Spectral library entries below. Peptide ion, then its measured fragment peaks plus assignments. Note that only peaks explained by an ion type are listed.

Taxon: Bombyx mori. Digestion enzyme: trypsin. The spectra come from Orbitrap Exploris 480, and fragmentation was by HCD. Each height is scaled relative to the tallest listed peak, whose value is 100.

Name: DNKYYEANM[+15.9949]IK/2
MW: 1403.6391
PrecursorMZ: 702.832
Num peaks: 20
147.114 100 y1
202.085 17 a2
230.080 42 b2
260.198 34 y2
340.163 24 b3-H2O
341.148 69 b3-NH3
343.240 16 y3-CH4SO
358.176 31 b3
407.236 26 y3
493.245 31 a4
503.230 45 b4-H2O
521.236 66 b4
528.317 32 y5-CH4SO
592.316 44 y5
657.363 38 y6-CH4SO
721.364 43 y6
820.427 93 y7-CH4SO
884.426 86 y7
983.491 76 y8-CH4SO
1047.488 47 y8
Assignment confidence: confident, 99%